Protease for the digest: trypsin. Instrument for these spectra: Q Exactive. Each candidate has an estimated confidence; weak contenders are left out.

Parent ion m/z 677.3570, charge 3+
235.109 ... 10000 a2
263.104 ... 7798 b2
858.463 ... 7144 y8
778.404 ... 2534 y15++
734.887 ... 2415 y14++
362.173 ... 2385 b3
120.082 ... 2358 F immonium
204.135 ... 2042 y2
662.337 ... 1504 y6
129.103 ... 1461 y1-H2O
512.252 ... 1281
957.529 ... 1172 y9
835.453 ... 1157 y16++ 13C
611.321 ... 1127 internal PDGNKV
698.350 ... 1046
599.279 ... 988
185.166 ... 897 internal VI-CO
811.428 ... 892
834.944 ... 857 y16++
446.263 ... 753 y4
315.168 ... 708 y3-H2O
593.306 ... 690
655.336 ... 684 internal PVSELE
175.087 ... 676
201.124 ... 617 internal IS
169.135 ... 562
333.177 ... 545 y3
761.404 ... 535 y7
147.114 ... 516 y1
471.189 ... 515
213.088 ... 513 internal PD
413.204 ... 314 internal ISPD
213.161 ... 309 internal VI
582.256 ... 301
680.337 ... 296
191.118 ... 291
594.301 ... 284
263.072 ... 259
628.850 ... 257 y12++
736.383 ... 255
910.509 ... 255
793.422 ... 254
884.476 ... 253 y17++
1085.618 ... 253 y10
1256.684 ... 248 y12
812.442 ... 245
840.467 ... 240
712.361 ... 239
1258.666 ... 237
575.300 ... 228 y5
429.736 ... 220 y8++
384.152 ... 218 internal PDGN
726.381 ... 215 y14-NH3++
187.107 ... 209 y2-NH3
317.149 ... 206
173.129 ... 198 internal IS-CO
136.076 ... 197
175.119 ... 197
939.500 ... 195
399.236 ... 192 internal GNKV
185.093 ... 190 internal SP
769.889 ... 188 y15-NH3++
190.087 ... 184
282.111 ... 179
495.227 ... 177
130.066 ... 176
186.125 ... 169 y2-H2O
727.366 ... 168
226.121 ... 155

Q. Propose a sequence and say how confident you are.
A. DFVISPDGNKVPVSELEGK
Confidence: high, 99%

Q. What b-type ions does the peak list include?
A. b2 and b3.

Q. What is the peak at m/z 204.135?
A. You are looking at y2 at m/z 204.135, which corresponds to the last 2 residues (GK), charge 1+.

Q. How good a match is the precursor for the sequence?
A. Since the calculated m/z is 677.3529, the error works out to +6.1 ppm.